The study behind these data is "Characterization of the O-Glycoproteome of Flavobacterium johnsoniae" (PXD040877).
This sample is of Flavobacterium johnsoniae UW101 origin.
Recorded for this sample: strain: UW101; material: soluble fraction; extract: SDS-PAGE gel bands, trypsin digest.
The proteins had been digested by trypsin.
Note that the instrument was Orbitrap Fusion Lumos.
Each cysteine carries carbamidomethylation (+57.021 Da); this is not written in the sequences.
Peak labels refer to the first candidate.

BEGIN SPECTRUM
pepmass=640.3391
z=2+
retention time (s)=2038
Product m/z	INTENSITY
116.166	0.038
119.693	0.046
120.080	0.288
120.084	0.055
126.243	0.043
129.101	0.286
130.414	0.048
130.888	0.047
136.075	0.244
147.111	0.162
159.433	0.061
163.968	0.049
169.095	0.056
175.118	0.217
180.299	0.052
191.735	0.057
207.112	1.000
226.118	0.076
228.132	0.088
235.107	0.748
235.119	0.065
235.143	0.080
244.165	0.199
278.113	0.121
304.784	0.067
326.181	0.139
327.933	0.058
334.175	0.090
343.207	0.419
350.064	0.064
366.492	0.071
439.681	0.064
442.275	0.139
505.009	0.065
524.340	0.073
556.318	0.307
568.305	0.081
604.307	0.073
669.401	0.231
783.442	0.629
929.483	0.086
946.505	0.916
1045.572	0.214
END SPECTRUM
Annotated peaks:
175.118: y1 +R
343.207: y3 +PA
442.275: y4 +V
556.318: y5 +N
669.401: y6 +L
783.442: y7 +N
946.505: y8 +Y
1045.572: y9 +V
235.107: b2 +SF
334.175: b3 +V
326.181: y3-NH3
929.483: y8-NH3
207.112: a2
169.095: int. PA
228.132: int. NL
278.113: int. YN
120.080: immonium F
136.075: immonium Y
Ranked matches:
  SFVYNLNVPAR (prob. 99%)
Chemical formula: C59H90N16O16
Theoretical neutral mass: 1278.6721 Da
Matched intensity: 75%
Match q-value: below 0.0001
Protein match: Anaerobic ribonucleoside-triphosphate reductase (Fjoh_4058, A5FCK4)
Position in protein: 254-264
Species: Flavobacterium johnsoniae